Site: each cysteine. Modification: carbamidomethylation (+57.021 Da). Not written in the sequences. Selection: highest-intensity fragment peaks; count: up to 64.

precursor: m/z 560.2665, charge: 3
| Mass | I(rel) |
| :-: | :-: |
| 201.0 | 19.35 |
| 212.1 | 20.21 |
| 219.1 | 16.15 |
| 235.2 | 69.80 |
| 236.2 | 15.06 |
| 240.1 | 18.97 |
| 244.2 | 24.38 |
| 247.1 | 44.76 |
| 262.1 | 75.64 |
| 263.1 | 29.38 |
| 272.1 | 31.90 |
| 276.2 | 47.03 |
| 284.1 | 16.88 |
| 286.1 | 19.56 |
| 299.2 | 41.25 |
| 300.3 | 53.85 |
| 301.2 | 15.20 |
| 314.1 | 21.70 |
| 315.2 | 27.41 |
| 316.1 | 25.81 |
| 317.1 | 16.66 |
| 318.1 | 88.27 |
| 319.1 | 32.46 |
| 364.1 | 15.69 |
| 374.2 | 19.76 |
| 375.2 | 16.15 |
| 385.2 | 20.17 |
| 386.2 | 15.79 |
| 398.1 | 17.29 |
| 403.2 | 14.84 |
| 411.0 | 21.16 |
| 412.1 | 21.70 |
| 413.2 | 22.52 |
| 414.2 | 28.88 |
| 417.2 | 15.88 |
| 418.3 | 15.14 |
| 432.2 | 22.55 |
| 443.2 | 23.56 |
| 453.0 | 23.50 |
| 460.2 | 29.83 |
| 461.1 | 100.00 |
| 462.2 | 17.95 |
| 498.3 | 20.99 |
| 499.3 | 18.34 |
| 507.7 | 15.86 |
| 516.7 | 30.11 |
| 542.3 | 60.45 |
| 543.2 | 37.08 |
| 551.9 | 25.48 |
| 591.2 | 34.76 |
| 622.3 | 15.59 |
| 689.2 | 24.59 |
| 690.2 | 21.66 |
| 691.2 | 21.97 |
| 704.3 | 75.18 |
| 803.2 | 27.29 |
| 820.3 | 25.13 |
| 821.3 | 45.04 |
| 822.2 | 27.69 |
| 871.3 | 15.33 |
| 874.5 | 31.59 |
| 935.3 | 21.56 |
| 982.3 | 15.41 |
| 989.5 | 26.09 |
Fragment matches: 284.1: y(2) | 398.1: y(3) | 871.3: y(7) | 235.2: a(2)
Candidate: YVGFNVQDETQNHK
Reliability: 0.90
Modified residues: none
Formula: C73H107N21O25
Monoisotopic mass: 1677.7747 Da
Precursor error: +1.8 ppm
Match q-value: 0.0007
Protein match: Negative regulator of genetic competence ClpC/MecB (clpC, P37571)
Location: 670-683
Observed mass: 1677.778 Da

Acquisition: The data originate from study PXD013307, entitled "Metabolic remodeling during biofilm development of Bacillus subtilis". The sample comes from Bacillus subtilis subsp. subtilis NCIB 3610 = ATCC 6051 = DSM 10. Sample details: strain: NCIB 3610; material: pellicle biofilm cells; time: 32 h. The protein sample was treated with trypsin for digestion. Method used for fragmentation: HCD. Expect fragment mass errors of up to 0.5 m/z.